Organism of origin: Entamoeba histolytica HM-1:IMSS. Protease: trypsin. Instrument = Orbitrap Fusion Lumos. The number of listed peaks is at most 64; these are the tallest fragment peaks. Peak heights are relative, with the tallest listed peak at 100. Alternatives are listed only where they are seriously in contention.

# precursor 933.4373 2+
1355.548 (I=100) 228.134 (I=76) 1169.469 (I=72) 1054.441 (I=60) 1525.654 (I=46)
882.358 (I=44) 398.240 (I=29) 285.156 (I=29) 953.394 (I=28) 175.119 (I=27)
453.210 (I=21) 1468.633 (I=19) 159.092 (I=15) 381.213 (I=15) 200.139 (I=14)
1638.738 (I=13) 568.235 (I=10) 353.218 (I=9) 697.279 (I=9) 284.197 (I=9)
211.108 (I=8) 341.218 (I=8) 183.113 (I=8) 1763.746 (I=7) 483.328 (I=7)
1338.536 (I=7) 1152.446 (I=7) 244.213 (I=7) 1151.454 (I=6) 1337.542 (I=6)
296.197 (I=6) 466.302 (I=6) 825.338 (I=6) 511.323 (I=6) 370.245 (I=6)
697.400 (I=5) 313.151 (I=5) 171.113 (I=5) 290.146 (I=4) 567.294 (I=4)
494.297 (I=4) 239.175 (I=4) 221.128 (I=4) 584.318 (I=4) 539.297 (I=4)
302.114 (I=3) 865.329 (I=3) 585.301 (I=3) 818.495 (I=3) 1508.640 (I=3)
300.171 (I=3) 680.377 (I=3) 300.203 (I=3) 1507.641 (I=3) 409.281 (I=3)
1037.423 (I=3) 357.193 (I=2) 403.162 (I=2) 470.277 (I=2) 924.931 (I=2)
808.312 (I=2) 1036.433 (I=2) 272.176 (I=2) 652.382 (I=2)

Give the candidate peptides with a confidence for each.
INLGLWDTAGQEDYDR, very strong

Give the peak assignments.
175.119: y1
290.146: y2
453.210: y3
568.235: y4
697.279: y5
825.338: y6
882.358: y7
953.394: y8
1054.441: y9
1169.469: y10
1355.548: y11
1468.633: y12
1525.654: y13
1638.738: y14
228.134: b2
341.218: b3
398.240: b4
511.323: b5
697.400: b6
808.312: y6-NH3
865.329: y7-NH3
1036.433: y9-H2O
1037.423: y9-NH3
1151.454: y10-H2O
1152.446: y10-NH3
1337.542: y11-H2O
1507.641: y13-H2O
1508.640: y13-NH3
211.108: b2-NH3
381.213: b4-NH3
494.297: b5-NH3
680.377: b6-NH3
200.139: a2
370.245: a4
483.328: a5
924.931: parent-NH3++
171.113: internal-LG
272.176: internal-LW-CO
284.197: internal-LGL
285.156: internal-NLG
300.171: internal-LW
302.114: internal-WD
357.193: internal-GLW
403.162: internal-WDT
470.277: internal-LGLW
159.092: immonium W
1338.536: y11-H2O isotope

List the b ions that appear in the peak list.
b2, b3, b4, b5 and b6.

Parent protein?
Rho-related protein racA (RACA, Q24814), residues 51 to 66; it is shared, with other genes numbering 3.